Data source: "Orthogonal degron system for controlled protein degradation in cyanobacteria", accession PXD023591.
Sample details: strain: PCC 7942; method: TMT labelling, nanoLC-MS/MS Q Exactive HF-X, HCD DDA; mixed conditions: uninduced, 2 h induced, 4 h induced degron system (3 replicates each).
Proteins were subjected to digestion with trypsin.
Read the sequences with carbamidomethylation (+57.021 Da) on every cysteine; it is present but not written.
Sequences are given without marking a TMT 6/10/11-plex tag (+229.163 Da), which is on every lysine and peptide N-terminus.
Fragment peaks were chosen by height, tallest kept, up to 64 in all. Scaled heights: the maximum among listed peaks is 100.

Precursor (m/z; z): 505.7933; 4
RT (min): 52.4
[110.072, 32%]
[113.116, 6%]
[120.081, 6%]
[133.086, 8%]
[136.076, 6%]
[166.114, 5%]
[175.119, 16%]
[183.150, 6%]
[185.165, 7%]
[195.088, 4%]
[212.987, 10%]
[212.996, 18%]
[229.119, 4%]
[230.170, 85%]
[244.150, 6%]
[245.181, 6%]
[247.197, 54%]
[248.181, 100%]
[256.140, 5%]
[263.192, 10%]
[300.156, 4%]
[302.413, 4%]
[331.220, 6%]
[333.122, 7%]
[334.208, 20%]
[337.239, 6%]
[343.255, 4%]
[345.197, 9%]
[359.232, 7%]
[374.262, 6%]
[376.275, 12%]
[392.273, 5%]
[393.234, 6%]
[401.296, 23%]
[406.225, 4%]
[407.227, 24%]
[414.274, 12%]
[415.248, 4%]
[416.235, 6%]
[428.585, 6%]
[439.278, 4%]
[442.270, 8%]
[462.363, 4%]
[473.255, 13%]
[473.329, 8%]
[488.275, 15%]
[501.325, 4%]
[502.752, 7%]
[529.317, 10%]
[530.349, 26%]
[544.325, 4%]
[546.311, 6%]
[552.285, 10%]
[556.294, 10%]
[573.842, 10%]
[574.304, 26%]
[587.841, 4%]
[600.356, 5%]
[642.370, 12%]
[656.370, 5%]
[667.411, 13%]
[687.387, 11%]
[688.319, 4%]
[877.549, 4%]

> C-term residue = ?
Lysine (K)

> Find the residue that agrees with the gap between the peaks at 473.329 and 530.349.
Spacing 57.020 -> glycine (G), residue mass 57.021.

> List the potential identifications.
DQTIIVEDPIHGPK (very high, 99%)

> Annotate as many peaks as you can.
376.275  y1
473.329  y2
530.349  y3
667.411  y4
334.208  y4^2+
877.549  y6
439.278  y6^2+
345.197  b1
473.255  b2
574.304  b3
687.387  b4
488.275  y7-NH3^2+
556.294  b3-H2O
546.311  a3
110.072  imm. H
230.170  whole tag